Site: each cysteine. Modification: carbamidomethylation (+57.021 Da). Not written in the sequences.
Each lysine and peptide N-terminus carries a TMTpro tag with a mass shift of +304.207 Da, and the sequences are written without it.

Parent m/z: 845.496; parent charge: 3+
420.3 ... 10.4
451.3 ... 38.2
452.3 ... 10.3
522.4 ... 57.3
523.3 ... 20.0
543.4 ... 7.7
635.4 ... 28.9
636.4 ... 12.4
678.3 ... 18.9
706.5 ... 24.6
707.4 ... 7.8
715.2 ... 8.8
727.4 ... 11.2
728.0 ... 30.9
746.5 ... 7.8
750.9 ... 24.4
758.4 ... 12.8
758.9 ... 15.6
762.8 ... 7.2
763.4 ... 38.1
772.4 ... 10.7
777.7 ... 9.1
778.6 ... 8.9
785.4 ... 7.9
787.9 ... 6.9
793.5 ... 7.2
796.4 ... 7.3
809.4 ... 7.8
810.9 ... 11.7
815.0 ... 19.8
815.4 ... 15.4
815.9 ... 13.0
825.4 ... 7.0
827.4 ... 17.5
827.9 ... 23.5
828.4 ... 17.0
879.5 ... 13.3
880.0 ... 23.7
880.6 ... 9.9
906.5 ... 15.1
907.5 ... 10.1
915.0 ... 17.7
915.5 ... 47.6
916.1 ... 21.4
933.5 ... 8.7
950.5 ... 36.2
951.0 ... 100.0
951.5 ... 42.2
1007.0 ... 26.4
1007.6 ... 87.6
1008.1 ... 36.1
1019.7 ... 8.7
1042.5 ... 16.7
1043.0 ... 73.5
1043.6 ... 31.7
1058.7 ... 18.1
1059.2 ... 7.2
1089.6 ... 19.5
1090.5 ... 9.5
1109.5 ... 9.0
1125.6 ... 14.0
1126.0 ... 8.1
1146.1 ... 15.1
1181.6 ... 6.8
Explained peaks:
y1 +K	451.3
y2 +A	522.4
y3 +L	635.4
y4 +A	706.5
y5 +A	777.7
y6 +E	906.5
y7 +I	1019.7
b1 +D	420.3
b11(2+)	758.9
b12(2+) +I	815.0
b13(2+) +E	880.0
b15(2+) +AA	951.0
b16(2+) +L	1007.0
b17(2+) +A	1043.0
y1 M+1	452.3
y2 M+1	523.3
y3 M+1	636.4
y4 M+1	707.4
y6 M+1	907.5
Best hit: DLRPDDLTATIIEAALAK
Chance of being right: 0.90
Alternatives: none
Monoisotopic mass: 2533.4612 Da
Order taken from the database: L2-I11

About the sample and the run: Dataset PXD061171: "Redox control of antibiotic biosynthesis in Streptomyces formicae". The analysed material came from Streptomyces formicae. Recorded for this sample: material: whole-cell biomass; medium: SFM agar; time: 5 days growth. Cleavage enzyme: trypsin. Fragmentation: CID; instrument: Orbitrap Eclipse. MS2 resolution: low (0.5 m/z tolerance).